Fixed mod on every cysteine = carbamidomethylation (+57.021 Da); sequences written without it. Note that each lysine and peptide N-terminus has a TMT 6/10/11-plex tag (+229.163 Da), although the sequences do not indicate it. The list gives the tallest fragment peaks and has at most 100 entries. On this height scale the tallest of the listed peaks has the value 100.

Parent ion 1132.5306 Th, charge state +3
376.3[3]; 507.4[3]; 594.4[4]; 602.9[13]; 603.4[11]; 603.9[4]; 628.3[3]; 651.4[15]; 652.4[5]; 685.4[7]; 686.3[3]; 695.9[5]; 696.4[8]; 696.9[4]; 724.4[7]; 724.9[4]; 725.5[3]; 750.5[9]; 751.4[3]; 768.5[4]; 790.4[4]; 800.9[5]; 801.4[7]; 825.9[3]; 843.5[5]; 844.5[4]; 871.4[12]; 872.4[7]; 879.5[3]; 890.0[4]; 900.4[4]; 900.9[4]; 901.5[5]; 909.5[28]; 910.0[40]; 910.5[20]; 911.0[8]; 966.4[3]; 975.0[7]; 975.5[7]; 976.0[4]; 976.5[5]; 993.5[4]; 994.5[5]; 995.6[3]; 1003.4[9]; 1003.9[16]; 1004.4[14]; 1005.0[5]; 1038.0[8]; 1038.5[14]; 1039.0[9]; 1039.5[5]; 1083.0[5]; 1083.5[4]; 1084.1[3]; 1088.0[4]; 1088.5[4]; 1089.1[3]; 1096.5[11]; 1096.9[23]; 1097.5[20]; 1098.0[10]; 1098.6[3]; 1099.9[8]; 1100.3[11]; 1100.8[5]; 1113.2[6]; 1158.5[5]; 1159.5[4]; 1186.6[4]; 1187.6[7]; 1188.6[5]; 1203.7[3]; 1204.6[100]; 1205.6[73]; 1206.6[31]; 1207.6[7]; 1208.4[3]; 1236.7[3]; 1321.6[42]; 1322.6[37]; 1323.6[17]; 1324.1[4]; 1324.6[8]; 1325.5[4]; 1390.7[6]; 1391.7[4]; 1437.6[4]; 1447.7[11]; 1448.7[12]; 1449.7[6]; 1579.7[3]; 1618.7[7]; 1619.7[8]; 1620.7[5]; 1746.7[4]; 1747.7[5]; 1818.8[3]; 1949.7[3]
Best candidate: QWE(-18.01)ICDDYPSLQAMGWPNNEVGSMK
How sure: 65%
Not ruled out: QWEICDD(-18.01)YPSLQAMGWPNNEVGSMK 10%; QWEICD(-18.01)DYPSLQAMGWPNNEVGSMK 10%; something else 15%
These differ only in where the modification sits.
Protein match: Beta-crystallin A3 (CRYBA1, P11843)
Taxon: Bos taurus
Precursor neutral mass: 3394.570 Da
Peaks accounted for, assuming the first:
| m/z | ion |
|---|---|
| 1204.6 | y9 |
| 1205.6 | y9 isotope |
| 1321.6 | b8 |
| 1322.6 | b8 isotope |
| 909.5 | b13²⁺ |
| 1096.9 | b16²⁺ |
| 1003.9 | b15²⁺ |
| 651.4 | y4 |
| 602.9 | y9²⁺ |
| 1448.7 | y11 isotope |
| 1447.7 | y11 |
| 750.5 | y5 |
| 1038.0 | y17²⁺ |
| 1187.6 | y9-NH3 |
| 724.4 | y11²⁺ |
| 975.0 | b14²⁺ |
| 1390.7 | y10 |
| 695.9 | y10²⁺ |
| 652.4 | y4 isotope |
| 1158.5 | b7 |
| 1188.6 | y9-NH3 isotope |
| 594.4 | y3 |
| 1746.7 | b12 |
| 1159.5 | b7 isotope |
| 1391.7 | y10 isotope |
| 993.5 | y7 |
| 768.5 | b4 |
| 879.5 | y6 |
| 376.3 | y1 |
| 507.4 | y2 |

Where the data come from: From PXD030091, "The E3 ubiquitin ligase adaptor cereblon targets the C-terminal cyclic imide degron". Species in the dataset: Homo sapiens and Bos taurus. Enzyme used for proteolysis: trypsin. These are CID spectra acquired on Orbitrap Fusion Lumos. MS2 resolution: low (0.5 m/z tolerance).